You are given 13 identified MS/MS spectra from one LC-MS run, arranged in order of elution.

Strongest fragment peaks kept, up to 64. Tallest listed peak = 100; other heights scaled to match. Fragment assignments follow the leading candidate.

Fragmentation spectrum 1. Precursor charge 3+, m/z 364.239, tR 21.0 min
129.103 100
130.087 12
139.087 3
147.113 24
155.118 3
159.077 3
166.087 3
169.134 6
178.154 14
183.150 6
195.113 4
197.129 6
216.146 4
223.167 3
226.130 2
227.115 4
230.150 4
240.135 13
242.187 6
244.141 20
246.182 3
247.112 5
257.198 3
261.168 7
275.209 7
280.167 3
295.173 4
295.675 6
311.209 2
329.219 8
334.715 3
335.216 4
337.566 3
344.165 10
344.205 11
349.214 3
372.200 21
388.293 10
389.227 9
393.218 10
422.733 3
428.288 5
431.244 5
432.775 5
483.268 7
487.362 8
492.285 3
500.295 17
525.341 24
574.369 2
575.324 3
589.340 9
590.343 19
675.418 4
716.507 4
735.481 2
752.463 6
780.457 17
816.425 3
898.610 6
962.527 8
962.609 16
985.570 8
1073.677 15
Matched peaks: 147.113 (y1); 275.209 (y2); 388.293 (y3); 487.362 (y4); 716.507 (y6); 962.609 (y8); 129.103 (y1-H2O); 130.087 (y1-NH3); 257.198 (y2-H2O); 898.610 (y8-CH4SO); 311.209 (b3-CH4SO)
Best hit: KVM[+15.9949]TKVIKK (probable, 90%)
Protein match: TPR and ankyrin repeat-containing protein 1 (TRANK1, O15050) | Residues: 805-813 | Protein's organism: Homo sapiens

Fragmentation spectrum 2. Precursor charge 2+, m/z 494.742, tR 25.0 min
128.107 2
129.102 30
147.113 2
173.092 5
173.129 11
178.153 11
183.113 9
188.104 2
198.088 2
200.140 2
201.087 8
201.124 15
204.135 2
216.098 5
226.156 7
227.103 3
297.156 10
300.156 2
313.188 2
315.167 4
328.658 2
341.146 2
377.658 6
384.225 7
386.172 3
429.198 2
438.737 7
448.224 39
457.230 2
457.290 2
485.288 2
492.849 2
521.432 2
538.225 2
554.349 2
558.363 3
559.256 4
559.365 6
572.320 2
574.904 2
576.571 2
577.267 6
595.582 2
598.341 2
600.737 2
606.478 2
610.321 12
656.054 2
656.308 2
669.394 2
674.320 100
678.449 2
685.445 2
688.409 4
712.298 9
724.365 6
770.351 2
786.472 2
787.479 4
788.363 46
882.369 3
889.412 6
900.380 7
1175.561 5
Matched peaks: 147.113 (y1); 204.135 (y2); 448.224 (y4); 577.267 (y5); 674.320 (y6); 788.363 (y7); 889.412 (y8); 201.124 (b2); 315.167 (b3); 129.102 (y1-H2O); 384.225 (y4-CH4SO); 559.256 (y5-H2O); 610.321 (y6-CH4SO); 656.308 (y6-H2O); 328.658 (y6-H2O++); 724.365 (y7-CH4SO); 770.351 (y7-H2O); 386.172 (y7-NH3++); 183.113 (b2-H2O); 297.156 (b3-H2O); 173.129 (a2); 188.104 (TN-CO internal); 198.088 (TN-H2O internal); 216.098 (TN internal); 227.103 (PE internal); 341.146 (NPE internal)
Best hit: VTNPEPM[+15.9949]GK (confident, 99%)
Protein match: DNA (cytosine-5)-methyltransferase 1 (DNMT1, P26358) | Residues: 1527-1535 | Protein's organism: Homo sapiens
Probable co-eluting peptide: AEVEPSKKV/2 at m/z 493.78, with 201.087 (b2); 300.156 (b3); 429.198 (b4); 558.363 (y5); 786.472 (y7)

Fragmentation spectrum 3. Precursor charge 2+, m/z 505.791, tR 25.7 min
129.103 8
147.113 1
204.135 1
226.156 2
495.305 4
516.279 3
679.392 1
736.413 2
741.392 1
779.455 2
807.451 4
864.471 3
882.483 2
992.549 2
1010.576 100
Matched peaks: 147.113 (y1); 204.135 (y2); 516.279 (y6); 741.392 (y8); 495.305 (b4); 679.392 (b6); 736.413 (b7); 807.451 (b8); 864.471 (b9); 129.103 (y1-H2O); 779.455 (a8); 1010.576 (precursor)
Best hit: RLPQPSGAGK (probable, 90%)
Protein match: Zinc finger C2HC domain-containing protein 1A (ZC2HC1A, Q96GY0) | Residues: 189-198 | Protein's organism: Homo sapiens

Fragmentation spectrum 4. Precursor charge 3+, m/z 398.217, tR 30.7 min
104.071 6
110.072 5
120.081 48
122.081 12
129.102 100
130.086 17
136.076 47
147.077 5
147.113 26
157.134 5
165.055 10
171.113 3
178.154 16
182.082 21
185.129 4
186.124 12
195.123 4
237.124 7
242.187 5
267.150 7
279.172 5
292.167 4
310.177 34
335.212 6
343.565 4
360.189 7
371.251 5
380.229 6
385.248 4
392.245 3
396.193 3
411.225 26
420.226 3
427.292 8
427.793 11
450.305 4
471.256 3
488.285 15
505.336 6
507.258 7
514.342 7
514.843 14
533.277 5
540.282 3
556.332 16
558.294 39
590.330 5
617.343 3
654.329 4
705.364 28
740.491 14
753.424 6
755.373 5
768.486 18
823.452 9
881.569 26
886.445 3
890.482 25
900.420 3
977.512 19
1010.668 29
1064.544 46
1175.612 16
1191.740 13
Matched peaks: 147.113 (y1); 310.177 (y2); 411.225 (y3); 558.294 (y4); 705.364 (y5); 890.482 (y7); 977.512 (y8); 1064.544 (y9); 360.189 (b4); 488.285 (b5); 129.102 (y1-H2O); 130.086 (y1-NH3); 292.167 (y2-H2O); 147.077 (y2-NH3++); 540.282 (y4-H2O); 471.256 (b5-NH3); 617.343 (b6-H2O); 186.124 (GK internal); 396.193 (FFT internal); 420.226 (SGKF internal); 120.081 (Imm-F); 136.076 (Imm-Y)
Best hit: KSSGKFFTYK (confident, 99%)
Protein match: Mesoderm-specific transcript homolog protein (MEST, Q5EB52) | Residues: 44-53 | Protein's organism: Homo sapiens

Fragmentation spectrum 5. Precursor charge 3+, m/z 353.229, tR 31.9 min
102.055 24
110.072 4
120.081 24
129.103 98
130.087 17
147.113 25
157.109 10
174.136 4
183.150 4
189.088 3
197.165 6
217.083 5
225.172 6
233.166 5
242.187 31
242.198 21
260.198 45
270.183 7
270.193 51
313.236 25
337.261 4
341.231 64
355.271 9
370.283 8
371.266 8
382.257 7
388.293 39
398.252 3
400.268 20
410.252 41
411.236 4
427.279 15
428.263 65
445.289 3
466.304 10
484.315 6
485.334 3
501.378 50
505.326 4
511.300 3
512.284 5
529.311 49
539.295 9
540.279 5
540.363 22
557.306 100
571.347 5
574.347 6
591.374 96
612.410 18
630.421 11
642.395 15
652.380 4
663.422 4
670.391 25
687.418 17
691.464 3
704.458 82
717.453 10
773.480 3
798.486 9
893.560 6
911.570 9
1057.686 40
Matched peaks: 147.113 (y1); 260.198 (y2); 388.293 (y3); 501.378 (y4); 630.421 (y5); 717.453 (y6); 270.193 (b2); 341.231 (b3); 428.263 (b4); 557.306 (b5); 670.391 (b6); 798.486 (b7); 911.570 (b8); 129.103 (y1-H2O); 130.087 (y1-NH3); 242.187 (y2-H2O); 370.283 (y3-H2O); 371.266 (y3-NH3); 612.410 (y5-H2O); 410.252 (b4-H2O); 411.236 (b4-NH3); 539.295 (b5-H2O); 540.279 (b5-NH3); 652.380 (b6-H2O); 893.560 (b8-H2O); 242.198 (a2); 313.236 (a3); 400.268 (a4); 529.311 (a5); 642.395 (a6); 189.088 (SE-CO internal); 217.083 (SE internal); 355.271 (LKL internal); 484.315 (ELKL internal); 102.055 (Imm-E)
Best hit: RIASELKLK (confident, 99%)
Protein match: N-acetylaspartylglutamate synthase A (RIMKLA, Q8IXN7) | Residues: 383-391 | Protein's organism: Homo sapiens

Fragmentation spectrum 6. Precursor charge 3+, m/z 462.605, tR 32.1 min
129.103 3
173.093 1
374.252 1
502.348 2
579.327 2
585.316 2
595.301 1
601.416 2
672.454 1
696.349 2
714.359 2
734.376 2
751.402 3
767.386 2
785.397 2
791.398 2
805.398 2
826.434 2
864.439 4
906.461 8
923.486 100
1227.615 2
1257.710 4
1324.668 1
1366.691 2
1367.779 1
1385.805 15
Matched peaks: 374.252 (y3); 502.348 (y4); 601.416 (y5); 672.454 (y6); 585.316 (b4); 714.359 (b5); 785.397 (b6); 129.103 (y1-H2O); 696.349 (b5-H2O); 767.386 (b6-H2O); 1385.805 (precursor)
Best hit: RLWEEAVKARK (probable, 90%)
Protein match: Vascular endothelial zinc finger 1 (VEZF1, Q14119) | Residues: 368-378 | Protein's organism: Homo sapiens

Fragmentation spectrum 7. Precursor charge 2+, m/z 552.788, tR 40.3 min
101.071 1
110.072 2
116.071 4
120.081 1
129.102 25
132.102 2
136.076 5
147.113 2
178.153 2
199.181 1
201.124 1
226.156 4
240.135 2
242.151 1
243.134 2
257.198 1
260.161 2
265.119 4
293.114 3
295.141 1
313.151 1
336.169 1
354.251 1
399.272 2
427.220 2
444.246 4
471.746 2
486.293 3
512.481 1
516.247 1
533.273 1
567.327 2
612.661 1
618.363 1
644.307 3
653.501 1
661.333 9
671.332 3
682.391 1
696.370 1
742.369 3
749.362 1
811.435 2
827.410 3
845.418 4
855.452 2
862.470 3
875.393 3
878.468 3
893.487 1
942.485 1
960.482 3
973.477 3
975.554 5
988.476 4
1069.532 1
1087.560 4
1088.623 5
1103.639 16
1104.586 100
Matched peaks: 132.102 (y1); 260.161 (y2); 444.246 (y4); 533.273 (b4); 661.333 (b5); 845.418 (b7); 973.477 (b8); 242.151 (y2-H2O); 243.134 (y2-NH3); 427.220 (y4-NH3); 240.135 (b2-H2O); 516.247 (b4-NH3); 644.307 (b5-NH3); 827.410 (b7-H2O); 101.071 (Imm-Q); 120.081 (Imm-F)
Best hit: KEFQQPSQI (probable, 90%)
Protein match: Centrosomal protein of 170 kDa (CEP170, Q5SW79) | Residues: 246-254 | Protein's organism: Homo sapiens

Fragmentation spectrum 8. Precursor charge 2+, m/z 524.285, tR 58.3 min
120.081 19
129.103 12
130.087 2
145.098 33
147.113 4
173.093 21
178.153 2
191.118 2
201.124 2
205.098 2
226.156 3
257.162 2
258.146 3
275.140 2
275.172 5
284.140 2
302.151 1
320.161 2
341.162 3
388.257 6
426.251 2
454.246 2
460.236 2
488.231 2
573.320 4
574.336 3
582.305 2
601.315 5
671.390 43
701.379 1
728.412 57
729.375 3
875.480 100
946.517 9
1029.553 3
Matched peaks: 147.113 (y1); 275.172 (y2); 388.257 (y3); 574.336 (y4); 671.390 (y5); 728.412 (y6); 875.480 (y7); 946.517 (y8); 173.093 (b2); 320.161 (b3); 129.103 (y1-H2O); 130.087 (y1-NH3); 257.162 (y2-H2O); 258.146 (y2-NH3); 302.151 (b3-H2O); 145.098 (a2); 205.098 (FG internal); 284.140 (PW internal); 341.162 (GPW internal); 454.246 (GPWI internal); 488.231 (FGPW internal); 120.081 (Imm-F)
Best hit: TAFGPWIQK (confident, 99%)
Protein match: Very long chain fatty acid elongase 4 (ELOVL4, Q9GZR5) | Residues: 202-210 | Protein's organism: Homo sapiens

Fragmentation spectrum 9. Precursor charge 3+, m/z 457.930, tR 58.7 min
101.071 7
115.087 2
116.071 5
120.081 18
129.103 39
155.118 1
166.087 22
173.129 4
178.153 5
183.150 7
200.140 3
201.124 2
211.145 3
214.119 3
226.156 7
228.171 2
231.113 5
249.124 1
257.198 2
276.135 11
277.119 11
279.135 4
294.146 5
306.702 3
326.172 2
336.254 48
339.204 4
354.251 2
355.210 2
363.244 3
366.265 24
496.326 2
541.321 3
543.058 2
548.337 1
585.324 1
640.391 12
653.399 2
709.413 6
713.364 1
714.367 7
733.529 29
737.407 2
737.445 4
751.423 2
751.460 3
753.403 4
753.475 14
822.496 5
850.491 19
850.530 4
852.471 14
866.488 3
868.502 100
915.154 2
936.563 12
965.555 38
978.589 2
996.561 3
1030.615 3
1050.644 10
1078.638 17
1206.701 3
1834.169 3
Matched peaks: 166.087 (y1); 294.146 (y2); 541.321 (b5); 640.391 (b6); 753.475 (b7); 868.502 (b8); 965.555 (b9); 1078.638 (b10); 1206.701 (b11); 276.135 (y2-H2O); 277.119 (y2-NH3); 850.491 (b8-H2O); 1050.644 (a10); 183.150 (PL-CO internal); 211.145 (PL internal); 326.172 (IDP internal); 339.204 (PLQ internal); 101.071 (Imm-Q); 120.081 (Imm-F)
Best hit: KRNAAVIDPLQF (confident, 99%)
Protein match: Ribosomal protein S6 kinase alpha-5 (RPS6KA5, O75582) | Residues: 385-396 | Protein's organism: Homo sapiens

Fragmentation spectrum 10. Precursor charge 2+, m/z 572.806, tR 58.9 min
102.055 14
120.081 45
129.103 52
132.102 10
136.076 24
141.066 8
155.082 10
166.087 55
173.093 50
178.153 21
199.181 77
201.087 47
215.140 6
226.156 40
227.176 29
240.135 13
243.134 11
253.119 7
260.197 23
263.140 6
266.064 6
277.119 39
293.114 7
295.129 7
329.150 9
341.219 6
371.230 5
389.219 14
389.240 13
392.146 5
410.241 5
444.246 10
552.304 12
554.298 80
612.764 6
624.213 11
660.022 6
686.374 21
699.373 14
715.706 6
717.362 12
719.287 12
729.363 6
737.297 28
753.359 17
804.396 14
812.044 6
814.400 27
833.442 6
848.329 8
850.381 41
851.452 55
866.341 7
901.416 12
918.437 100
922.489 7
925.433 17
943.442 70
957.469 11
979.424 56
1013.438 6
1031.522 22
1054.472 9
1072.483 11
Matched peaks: 166.087 (y1); 329.150 (y2); 554.298 (y4); 717.362 (y5); 804.396 (y6); 918.437 (y7); 1031.522 (y8); 227.176 (b2); 341.219 (b3); 901.416 (y7-NH3); 410.241 (b4-H2O); 199.181 (a2); 389.219 (YPK internal); 120.081 (Imm-F); 136.076 (Imm-Y)
Best hit: IINSYPKYF (confident, 99%)
Protein match: Small ribosomal subunit protein mS39 (PTCD3, Q96EY7) | Residues: 120-128 | Protein's organism: Homo sapiens
Probable co-eluting peptide: AEEDFYEKL/2 at m/z 572.26, with 132.102 (y1); 201.087 (b2); 260.197 (y2); 389.240 (y3); 552.304 (y4); 699.373 (y5); 814.400 (y6); 943.442 (y7); 1072.483 (y8)

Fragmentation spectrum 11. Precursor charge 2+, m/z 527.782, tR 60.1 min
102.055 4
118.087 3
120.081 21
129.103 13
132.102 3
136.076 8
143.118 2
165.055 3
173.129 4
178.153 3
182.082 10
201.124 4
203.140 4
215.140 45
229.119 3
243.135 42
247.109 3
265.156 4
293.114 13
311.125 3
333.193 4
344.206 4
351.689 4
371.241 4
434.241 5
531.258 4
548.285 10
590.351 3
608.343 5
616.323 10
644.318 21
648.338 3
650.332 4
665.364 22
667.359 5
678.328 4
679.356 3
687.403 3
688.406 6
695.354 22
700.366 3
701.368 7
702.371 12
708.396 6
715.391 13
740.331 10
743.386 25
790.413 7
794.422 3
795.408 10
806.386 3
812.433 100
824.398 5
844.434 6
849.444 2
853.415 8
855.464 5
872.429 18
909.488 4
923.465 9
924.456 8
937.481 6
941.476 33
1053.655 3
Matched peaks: 118.087 (y1); 265.156 (y2); 608.343 (y5); 665.364 (y6); 812.433 (y7); 941.476 (y8); 243.135 (b2); 790.413 (b7); 937.481 (b8); 648.338 (y6-NH3); 794.422 (y7-H2O); 795.408 (y7-NH3); 923.465 (y8-H2O); 924.456 (y8-NH3); 215.140 (a2); 909.488 (a8); 333.193 (FGK internal); 434.241 (FGKT internal); 102.055 (Imm-E); 120.081 (Imm-F)
Best hit: IEFGKTNFV (confident, 99%)
Protein match: E3 SUMO-protein ligase RanBP2 (RANBP2, P49792) | Residues: 999-1007 | Protein's organism: Homo sapiens

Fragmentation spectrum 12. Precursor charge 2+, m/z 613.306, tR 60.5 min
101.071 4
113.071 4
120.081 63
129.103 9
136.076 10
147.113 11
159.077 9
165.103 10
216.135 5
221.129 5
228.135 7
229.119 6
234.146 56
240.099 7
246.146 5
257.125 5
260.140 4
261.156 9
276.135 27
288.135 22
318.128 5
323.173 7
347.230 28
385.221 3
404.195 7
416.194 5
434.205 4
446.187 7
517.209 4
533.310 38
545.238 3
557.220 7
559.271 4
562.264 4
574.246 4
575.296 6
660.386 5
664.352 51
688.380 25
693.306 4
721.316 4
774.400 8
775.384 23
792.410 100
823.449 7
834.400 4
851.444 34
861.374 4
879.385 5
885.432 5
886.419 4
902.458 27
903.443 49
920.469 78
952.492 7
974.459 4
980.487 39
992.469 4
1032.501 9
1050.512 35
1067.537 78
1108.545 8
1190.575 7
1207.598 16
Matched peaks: 147.113 (y1); 234.146 (y2); 347.230 (y3); 533.310 (y4); 664.352 (y5); 792.410 (y6); 920.469 (y7); 1067.537 (y8); 159.077 (b2); 434.205 (b4); 562.264 (b5); 693.306 (b6); 879.385 (b7); 992.469 (b8); 129.103 (y1-H2O); 216.135 (y2-H2O); 774.400 (y6-H2O); 775.384 (y6-NH3); 902.458 (y7-H2O); 903.443 (y7-NH3); 1050.512 (y8-NH3); 288.135 (b3-H2O); 416.194 (b4-H2O); 545.238 (b5-NH3); 861.374 (b7-H2O); 974.459 (b8-H2O); 257.125 (QQ internal); 276.135 (FQ internal); 318.128 (MW internal); 404.195 (FQQ internal); 446.187 (QMW internal); 559.271 (QMWI internal); 574.246 (QQMW internal); 101.071 (Imm-Q); 120.081 (Imm-F)
Best hit: GTFQQMWISK (confident, 99%)

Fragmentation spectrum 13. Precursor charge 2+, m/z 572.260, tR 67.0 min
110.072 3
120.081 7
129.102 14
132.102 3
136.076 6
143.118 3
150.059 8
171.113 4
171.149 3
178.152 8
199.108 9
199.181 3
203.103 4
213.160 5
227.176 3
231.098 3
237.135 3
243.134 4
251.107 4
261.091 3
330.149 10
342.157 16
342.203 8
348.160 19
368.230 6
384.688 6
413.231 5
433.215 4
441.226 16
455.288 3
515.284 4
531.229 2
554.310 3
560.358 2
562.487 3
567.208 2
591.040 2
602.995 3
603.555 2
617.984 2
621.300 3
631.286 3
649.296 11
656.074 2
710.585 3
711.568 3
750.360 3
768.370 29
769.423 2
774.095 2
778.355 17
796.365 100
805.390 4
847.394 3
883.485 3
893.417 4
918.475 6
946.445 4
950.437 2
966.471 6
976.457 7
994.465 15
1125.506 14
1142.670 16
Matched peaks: 150.059 (y1); 251.107 (y2); 348.160 (y3); 649.296 (b5); 796.365 (b6); 893.417 (b7); 994.465 (b8); 330.149 (y3-H2O); 631.286 (b5-H2O); 778.355 (b6-H2O); 976.457 (b8-H2O); 231.098 (a2); 621.300 (a5); 768.370 (a6); 966.471 (a8); 171.113 (PT-CO internal); 199.108 (PT internal); 120.081 (Imm-F)
Best hit: EERSFFPTM (confident, 99%)
Protein match: Proline-rich protein 12 (PRR12, Q9ULL5) | Residues: 942-950 | Protein's organism: Homo sapiens

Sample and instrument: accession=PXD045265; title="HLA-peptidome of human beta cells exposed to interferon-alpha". The material is from Homo sapiens. Immunopeptidomics of the human ECN90 beta-cell line, resting or exposed to interferon-alpha, to see how the cytokine changes the HLA class I peptide repertoire. Only interferon-alpha-treated runs are present in this subset, with biological replicates split into odd and even HPLC fractions. The sample: strain: ECN90 beta-cell line; material: pancreatic beta cells; treatment: interferon-alpha; fraction: odd HPLC fractions pool. A protease was not used on the sample before the peptides were measured. Recorded on Q Exactive HF.